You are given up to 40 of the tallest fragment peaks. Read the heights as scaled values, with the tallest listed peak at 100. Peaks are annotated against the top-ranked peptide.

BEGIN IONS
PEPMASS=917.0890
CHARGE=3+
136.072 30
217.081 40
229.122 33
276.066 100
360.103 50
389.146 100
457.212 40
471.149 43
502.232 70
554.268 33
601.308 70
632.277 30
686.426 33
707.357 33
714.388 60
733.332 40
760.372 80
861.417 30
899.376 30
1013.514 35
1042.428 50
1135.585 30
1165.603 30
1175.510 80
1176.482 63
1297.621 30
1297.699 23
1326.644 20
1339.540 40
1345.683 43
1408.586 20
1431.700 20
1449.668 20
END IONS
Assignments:
- b2, 276.066
- y3-H2O, 360.103
- b3, 389.146
- b4, 502.232
- b5, 601.308
- b6, 714.388
- b10-NH3, 1165.603
- b11, 1345.683
Peptide: C(cam)DLLVIKPDQYQTPVELDDEEDD (confidence 0.90)
Mods: carbamidomethylation on C1; Molecular formula: C117H181N27O47S; Explained intensity: 36%; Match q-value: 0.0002; Organism: Escherichia coli; Residues whose order the peaks leave open: C1-D2, K7-Y11, Q12-D23

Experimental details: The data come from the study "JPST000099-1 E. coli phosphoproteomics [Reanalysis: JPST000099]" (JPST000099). The sample comes from Escherichia coli. Sample details: extract: phosphopeptide enrichment. The protease used was trypsin. Source instrument: TripleTOF 5600.